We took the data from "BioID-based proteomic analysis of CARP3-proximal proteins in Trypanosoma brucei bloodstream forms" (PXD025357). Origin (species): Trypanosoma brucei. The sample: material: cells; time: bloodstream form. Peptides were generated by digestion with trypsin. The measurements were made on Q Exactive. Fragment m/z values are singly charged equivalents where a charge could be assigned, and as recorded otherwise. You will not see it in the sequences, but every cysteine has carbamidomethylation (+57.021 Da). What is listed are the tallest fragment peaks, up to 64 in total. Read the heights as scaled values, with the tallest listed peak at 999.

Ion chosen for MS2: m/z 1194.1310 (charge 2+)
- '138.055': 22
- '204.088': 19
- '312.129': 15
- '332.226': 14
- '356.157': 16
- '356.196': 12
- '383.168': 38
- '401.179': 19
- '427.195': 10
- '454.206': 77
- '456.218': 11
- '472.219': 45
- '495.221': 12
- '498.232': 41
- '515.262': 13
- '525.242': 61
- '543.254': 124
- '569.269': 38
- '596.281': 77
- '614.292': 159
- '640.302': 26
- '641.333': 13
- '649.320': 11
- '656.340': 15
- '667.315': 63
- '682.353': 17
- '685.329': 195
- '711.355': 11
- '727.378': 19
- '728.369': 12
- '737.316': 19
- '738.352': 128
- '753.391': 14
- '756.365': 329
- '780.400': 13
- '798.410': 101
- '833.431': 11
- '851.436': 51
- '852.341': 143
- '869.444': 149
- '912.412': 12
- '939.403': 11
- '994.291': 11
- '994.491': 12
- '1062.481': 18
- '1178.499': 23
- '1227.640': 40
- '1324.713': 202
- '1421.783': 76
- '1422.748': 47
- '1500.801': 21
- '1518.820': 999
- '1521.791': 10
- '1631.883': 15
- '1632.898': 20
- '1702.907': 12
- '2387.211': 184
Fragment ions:
332.226  y3+
833.431  y7+
1227.640  y11+
1324.713  y12+
1421.783  y13+
1518.820  y14+
1631.883  y15+
1702.907  y16+
401.179  b6+
472.219  b7+
543.254  b8+
614.292  b9+
685.329  b10+
756.365  b11+
869.444  b12+
1500.801  y14-H2O+
312.129  b5-H2O+
383.168  b6-H2O+
454.206  b7-H2O+
525.242  b8-H2O+
596.281  b9-H2O+
667.315  b10-H2O+
738.352  b11-H2O+
851.436  b12-H2O+
515.262  a8+
728.369  a11+
1632.898  y15+ isotope
Best candidate: SGGGAAAAAAALPPPPPISEEKDKGK [fairly high, 90%]
Modifications: none; Theoretical neutral mass: 2386.2492 Da; Explained intensity: 76%; Cleavages seen: 12 of 25; From protein: Kinesin-like protein (Tb10.61.1750, Q388B7); Species: Trypanosoma brucei; Precursor neutral mass: 2386.247 Da; Stretches of unproven order: S1-A6, P16-S19, E20-D23, K24-K26